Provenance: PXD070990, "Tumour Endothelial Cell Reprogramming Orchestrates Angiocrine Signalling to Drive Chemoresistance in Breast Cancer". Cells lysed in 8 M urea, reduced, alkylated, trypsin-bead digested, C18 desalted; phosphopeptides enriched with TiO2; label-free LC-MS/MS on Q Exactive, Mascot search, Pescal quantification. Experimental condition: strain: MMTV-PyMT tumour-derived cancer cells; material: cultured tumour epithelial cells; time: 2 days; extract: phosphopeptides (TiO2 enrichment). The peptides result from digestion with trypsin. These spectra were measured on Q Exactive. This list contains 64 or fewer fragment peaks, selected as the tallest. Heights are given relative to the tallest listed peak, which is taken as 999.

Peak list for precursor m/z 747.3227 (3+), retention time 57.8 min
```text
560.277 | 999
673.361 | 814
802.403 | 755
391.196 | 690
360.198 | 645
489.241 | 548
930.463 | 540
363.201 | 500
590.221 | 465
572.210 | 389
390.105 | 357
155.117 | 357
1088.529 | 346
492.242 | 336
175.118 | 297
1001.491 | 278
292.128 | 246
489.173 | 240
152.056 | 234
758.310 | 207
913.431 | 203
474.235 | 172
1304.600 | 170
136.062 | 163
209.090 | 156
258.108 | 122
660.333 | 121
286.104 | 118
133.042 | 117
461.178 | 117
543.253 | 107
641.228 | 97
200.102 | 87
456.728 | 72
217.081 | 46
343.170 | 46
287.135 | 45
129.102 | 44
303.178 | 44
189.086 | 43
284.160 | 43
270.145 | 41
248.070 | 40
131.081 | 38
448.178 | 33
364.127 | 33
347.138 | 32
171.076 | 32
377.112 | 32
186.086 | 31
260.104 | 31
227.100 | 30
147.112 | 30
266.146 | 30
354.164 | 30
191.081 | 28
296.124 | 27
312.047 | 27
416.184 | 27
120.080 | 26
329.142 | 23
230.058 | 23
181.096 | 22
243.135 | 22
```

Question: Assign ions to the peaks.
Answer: y1 +R at 175.118, y2 +Q at 303.178, y3 +G at 360.198, y4 +E at 489.241, y5 +A at 560.277, y6 +L at 673.361, y7 +E at 802.403, y8 +Q at 930.463, y9 +A at 1001.491, y10 +S at 1088.529, y12 +SE at 1304.600, b2 +(pyro)-QP at 209.090, b3 +T(ph) at 390.105, b4 +V at 489.173, b5 +T at 590.221, y3-NH3 at 343.170, y5-NH3 at 543.253, y8-NH3 at 913.431, y8-H2O 2+ at 456.728, b2-H2O at 191.081, b3-H3PO4 at 292.128, b4-H3PO4 at 391.196, b5-H3PO4 at 492.242, b5-H2O at 572.210, b7-H2O at 758.310, a2 at 181.096, a4 at 461.178, internal TS-H2O at 171.076, internal GQ at 186.086, internal TS at 189.086, internal AQ at 200.102, internal SE at 217.081, internal C(cam)S-H2O at 230.058, internal EL at 243.135, internal C(cam)S at 248.070, internal QE at 258.108, internal VC(cam) at 260.104, internal SAQ at 287.135, internal AQE at 329.142, internal SVC(cam) at 347.138, internal C(cam)SE at 377.112, immonium C(cam) at 133.042

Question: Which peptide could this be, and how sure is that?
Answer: (pyro)-QPT(ph)VTSVC(cam)SESAQELAEGQR
Certainty: confident, 99%

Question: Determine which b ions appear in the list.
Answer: b2, b3, b4 and b5.

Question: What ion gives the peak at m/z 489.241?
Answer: At m/z 489.241: y4, corresponding to the last 4 residues (EGQR), charge 1+.

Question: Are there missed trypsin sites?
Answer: No site was missed.

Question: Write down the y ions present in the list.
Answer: y1, y2, y3, y4, y5, y6, y7, y8, y9, y10 and y12.